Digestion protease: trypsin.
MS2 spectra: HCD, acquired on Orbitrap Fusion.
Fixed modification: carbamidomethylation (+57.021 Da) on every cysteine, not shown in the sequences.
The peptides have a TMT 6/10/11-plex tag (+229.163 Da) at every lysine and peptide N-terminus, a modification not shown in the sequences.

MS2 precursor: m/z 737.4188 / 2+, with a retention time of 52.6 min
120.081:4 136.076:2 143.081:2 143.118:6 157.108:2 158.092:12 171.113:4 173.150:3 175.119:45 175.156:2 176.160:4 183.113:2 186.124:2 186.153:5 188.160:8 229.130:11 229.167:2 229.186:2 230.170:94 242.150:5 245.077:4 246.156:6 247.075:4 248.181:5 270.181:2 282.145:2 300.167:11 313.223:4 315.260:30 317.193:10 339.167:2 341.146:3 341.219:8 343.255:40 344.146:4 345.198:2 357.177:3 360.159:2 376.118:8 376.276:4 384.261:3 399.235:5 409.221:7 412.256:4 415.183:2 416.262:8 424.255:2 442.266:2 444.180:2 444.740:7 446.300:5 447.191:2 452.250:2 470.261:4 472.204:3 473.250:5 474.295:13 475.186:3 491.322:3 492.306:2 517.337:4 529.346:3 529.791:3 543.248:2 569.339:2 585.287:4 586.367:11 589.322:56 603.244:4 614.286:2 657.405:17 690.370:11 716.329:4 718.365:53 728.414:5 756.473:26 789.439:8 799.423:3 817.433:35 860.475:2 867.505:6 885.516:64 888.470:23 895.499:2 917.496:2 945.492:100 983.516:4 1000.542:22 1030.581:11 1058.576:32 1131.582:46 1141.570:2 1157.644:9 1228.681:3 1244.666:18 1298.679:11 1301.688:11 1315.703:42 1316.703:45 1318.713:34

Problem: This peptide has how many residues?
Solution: Its length is 12 residues.

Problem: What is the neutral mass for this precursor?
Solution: It is 1472.823 Da, since (m/z − 1.00728) × 2 gives that value.

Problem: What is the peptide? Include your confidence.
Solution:
* LMDEVAGIVAAR [0.99]

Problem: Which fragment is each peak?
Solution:
y1: 175.12
y2: 246.16
y3: 317.19
y4: 416.26
y5: 529.35
y6: 586.37
y7: 657.41
y8: 756.47
y9: 885.52
y10: 1000.54
y11: 1131.58
b1: 343.26
b2: 474.30
b3: 589.32
b4: 718.37
b5: 817.43
b6: 888.47
b7: 945.49
b8: 1058.58
b9: 1157.64
b10: 1228.68
y1-H2O: 157.11
y1-NH3: 158.09
y2-NH3: 229.13
y3-NH3: 300.17
y4-NH3: 399.24
y6-NH3: 569.34
y9-H2O: 867.51
y10-NH3: 983.52
b5-H2O: 799.42
a1: 315.26
a2: 446.30
a4: 690.37
a5: 789.44
a6: 860.48
a7: 917.50
a8: 1030.58
prec-H2O(2+): 728.41
internal AA: 143.08
internal VA-CO: 143.12
internal VA: 171.11
internal AGI: 242.15
internal DE: 245.08
internal MD: 247.08
internal GIV: 270.18
internal VAGI: 341.22
internal DEV: 344.15
internal EVAG: 357.18
internal MDE: 376.12
internal DEVA: 415.18
internal MDEV: 475.19
whole tag: 230.17

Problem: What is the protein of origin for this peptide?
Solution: Cytosolic acyl coenzyme A thioester hydrolase (Acot7, Q64559), residues 254 to 265.

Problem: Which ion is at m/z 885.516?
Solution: m/z 885.516 is identified as y9, representing the last 9 residues (EVAGIVAAR), charge 1+.